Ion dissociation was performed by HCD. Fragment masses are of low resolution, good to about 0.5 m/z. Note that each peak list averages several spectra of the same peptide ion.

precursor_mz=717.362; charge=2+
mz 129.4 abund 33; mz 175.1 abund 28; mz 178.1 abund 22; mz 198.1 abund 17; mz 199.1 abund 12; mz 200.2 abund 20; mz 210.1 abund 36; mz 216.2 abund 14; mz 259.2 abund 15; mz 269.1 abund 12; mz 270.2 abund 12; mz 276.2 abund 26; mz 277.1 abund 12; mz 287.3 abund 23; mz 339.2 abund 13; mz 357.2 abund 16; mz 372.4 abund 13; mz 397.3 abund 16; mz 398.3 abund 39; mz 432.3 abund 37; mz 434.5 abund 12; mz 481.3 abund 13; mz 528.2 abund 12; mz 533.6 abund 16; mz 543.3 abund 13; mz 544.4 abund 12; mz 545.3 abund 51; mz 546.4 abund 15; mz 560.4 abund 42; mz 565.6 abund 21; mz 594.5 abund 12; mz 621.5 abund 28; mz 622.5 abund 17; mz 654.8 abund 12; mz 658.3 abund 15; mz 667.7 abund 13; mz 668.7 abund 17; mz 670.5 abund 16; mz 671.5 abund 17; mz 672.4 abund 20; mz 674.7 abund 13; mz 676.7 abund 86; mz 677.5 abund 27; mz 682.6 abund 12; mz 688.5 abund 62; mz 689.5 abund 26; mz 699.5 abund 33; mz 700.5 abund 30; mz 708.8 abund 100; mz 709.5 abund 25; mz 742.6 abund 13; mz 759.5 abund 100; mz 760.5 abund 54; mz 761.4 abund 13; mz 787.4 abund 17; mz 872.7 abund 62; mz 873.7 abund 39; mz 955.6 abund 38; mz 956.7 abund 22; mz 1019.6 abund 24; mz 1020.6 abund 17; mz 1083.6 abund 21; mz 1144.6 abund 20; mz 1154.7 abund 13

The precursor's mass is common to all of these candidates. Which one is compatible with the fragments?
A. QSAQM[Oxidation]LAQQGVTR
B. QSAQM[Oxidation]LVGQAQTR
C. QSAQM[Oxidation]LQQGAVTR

Choose A, QSAQM[Oxidation]LAQQGVTR. b and y ion matches: 10 for A, 7 for B and 7 for C.

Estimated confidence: 0.99
Peak assignments: 175.1: y1; 198.1: b2-H2O; 216.2: b2; 259.2: a3 or y2-NH3; 269.1: b3-H2O; 276.2: y2; 287.3: b3; 397.3: b4-H2O; 398.3: b4-NH3; 432.3: y4; 545.3: b5-NH3; 546.4: b5-NH3 13C; 560.4: y5; 670.5: y6-H2O; 688.5: y6; 689.5: y6 13C; 708.8: p-H2O 2+; 759.5: y7; 760.5: y7 13C; 872.7: y8; 873.7: y8 13C; 1019.6: y9; 1020.6: y9 13C